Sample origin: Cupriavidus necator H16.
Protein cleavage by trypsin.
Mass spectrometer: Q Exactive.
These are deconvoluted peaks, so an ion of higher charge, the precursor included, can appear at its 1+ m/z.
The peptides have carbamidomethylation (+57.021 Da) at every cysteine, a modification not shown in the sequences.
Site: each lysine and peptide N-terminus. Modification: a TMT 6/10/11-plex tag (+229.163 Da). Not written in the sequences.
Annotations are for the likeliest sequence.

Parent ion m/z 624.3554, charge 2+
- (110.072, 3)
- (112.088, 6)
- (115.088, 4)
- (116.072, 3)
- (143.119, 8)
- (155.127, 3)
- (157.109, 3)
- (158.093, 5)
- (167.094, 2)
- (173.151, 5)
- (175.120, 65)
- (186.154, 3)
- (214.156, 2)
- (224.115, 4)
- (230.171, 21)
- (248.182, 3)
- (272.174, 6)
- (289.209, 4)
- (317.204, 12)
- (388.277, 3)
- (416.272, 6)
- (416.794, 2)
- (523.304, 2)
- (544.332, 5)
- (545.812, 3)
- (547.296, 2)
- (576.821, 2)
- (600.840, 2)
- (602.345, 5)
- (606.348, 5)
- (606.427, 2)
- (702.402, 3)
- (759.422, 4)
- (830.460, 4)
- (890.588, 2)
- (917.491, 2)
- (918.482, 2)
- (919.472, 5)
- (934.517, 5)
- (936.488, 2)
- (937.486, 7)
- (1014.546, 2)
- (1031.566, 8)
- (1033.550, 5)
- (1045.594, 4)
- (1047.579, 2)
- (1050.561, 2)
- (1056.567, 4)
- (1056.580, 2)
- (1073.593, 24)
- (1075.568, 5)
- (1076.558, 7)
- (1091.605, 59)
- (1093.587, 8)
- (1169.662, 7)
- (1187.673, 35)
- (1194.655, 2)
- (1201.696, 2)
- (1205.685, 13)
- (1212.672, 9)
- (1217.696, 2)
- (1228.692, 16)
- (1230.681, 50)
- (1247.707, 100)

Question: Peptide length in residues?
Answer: The peptide has 10 residues.

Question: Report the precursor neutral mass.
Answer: (m/z − 1.00728) × 2 = 1246.696 Da.

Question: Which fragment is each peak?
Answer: y1 at 175.120, b1 at 317.204, b2 at 416.272, b3 at 544.332, b5 at 702.402, b6 at 759.422, b7 at 830.460, b8 at 917.491, b9 at 1073.593, y1-H2O at 157.109, y1-NH3 at 158.093, b9-NH3 at 1056.567, a1 at 289.209, a2 at 388.277, a9 at 1045.594, prec at 1247.707, imm R-NH3 at 112.088, tag ion at 230.171

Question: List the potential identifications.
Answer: SVQGTGASRR
Certainty: firm, 99%
Alternative assignments: n/a

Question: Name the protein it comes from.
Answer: Large ribosomal subunit protein bL25 (rplY, Q0KEP9), residues 9 to 18.